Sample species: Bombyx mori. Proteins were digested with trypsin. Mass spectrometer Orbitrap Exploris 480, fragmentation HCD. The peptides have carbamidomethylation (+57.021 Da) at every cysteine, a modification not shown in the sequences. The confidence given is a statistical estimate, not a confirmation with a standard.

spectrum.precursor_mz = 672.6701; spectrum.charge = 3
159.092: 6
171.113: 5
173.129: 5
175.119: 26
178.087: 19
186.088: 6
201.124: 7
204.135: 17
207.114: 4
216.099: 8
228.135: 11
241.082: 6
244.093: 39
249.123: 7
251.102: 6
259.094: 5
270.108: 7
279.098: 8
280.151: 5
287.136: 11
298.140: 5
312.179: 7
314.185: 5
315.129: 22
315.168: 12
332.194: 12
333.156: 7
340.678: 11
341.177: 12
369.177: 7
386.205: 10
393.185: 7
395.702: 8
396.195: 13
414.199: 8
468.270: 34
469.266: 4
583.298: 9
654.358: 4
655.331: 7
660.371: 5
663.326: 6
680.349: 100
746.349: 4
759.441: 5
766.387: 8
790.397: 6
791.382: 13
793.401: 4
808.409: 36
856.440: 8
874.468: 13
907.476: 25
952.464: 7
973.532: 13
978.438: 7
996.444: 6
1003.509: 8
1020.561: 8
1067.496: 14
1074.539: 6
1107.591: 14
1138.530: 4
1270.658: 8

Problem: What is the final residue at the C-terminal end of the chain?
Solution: R = arginine.

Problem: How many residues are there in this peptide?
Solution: The peptide is 19 residues long.

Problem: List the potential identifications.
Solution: AGDAVQGFYSLVQPDGVHR (firm)

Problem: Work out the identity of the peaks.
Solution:
m/z 171.113: int AV
m/z 173.129: int SL-CO
m/z 175.119: y1
m/z 186.088: int QG
m/z 201.124: int SL
m/z 216.099: a3
m/z 228.135: int VQ
m/z 244.093: b3
m/z 251.102: int YS
m/z 270.108: int PDG
m/z 287.136: a4
m/z 312.179: y2
m/z 315.129: b4
m/z 333.156: int QGF
m/z 340.678: y6^2
m/z 369.177: int PDGV
m/z 386.205: a5
m/z 395.702: y7-H2O^2
m/z 414.199: b5
m/z 468.270: y4
m/z 583.298: y5
m/z 663.326: y6-NH3
m/z 680.349: y6
m/z 746.349: b8
m/z 790.397: y7-H2O
m/z 791.382: y7-NH3
m/z 793.401: y14-NH3^2
m/z 808.409: y7
m/z 907.476: y8
m/z 978.438: b10-H2O
m/z 996.444: b10
m/z 1020.561: y9
m/z 1107.591: y10
m/z 1270.658: y11

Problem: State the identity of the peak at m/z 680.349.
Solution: Peak at m/z 680.349, assigned y6: the last 6 residues (PDGVHR), charge 1+.

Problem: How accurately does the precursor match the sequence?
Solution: Calculation gives m/z 672.6693, hence an error of +1.2 ppm.

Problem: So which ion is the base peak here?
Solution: The ion observed at m/z 680.349 is y6. It represents the last 6 residues (PDGVHR), charge 1+.